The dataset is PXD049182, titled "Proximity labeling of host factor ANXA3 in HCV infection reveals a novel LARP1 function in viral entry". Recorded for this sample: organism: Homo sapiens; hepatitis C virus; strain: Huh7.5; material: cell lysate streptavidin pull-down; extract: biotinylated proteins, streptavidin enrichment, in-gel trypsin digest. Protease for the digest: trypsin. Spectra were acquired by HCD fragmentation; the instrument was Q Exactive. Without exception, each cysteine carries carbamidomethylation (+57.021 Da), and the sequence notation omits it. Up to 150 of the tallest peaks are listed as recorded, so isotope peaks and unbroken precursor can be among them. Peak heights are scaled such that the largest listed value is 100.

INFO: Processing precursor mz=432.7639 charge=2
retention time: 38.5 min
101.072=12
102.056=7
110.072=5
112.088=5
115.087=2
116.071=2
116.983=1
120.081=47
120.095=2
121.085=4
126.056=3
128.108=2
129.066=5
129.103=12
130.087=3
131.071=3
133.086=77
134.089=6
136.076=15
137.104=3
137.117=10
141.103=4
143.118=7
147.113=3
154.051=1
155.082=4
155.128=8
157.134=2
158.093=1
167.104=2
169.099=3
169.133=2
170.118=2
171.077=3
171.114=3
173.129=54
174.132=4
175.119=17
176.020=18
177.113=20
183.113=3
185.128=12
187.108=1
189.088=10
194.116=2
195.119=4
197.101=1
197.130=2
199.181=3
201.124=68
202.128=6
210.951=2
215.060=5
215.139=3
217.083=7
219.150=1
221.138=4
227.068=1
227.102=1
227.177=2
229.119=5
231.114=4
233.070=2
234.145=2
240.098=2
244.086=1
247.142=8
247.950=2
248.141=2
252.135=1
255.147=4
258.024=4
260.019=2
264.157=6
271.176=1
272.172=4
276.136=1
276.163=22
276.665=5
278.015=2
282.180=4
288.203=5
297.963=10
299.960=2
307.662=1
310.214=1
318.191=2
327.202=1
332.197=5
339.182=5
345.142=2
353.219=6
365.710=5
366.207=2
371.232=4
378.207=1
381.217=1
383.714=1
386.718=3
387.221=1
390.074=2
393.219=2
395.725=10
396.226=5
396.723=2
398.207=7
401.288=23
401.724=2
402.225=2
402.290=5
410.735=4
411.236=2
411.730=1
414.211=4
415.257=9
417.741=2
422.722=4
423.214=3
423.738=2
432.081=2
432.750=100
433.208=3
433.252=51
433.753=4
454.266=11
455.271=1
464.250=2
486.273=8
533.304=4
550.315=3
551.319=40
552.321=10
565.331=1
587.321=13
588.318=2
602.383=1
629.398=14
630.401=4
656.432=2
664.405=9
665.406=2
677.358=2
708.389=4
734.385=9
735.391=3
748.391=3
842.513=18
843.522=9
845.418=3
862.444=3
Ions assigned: [(185.128, "y1 +R(+10)"), (282.180, "y2 +P"), (353.219, "y3 +A"), (454.266, "y4 +T"), (551.319, "y5 +P"), (276.163, "y5^2"), (664.405, "y6 +L"), (201.124, "b2 +SI"), (533.304, "y5-18"), (183.113, "b2-18"), (565.331, "b6-18"), (173.129, "a2"), (174.132, "a2 isotope"), (202.128, "b2 isotope"), (276.665, "y5^2 isotope"), (455.271, "y4 isotope"), (552.321, "y5 isotope"), (665.406, "y6 isotope")]
Top hit: SILPTAPR(+10) 99%
Modifications: a heavy SILAC label on R8 | Elemental formula: C32[13C]6H67N7[15N]4O11 | Theoretical neutral mass: 863.5104 Da | Precursor mass error: +3.3 ppm | Share of listed intensity explained: 24% | Backbone bonds with an ion: 6 of 7 | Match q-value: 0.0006 | From protein: Eukaryotic translation initiation factor 4B (EIF4B, P23588) | Stretches of unproven order: S1-I2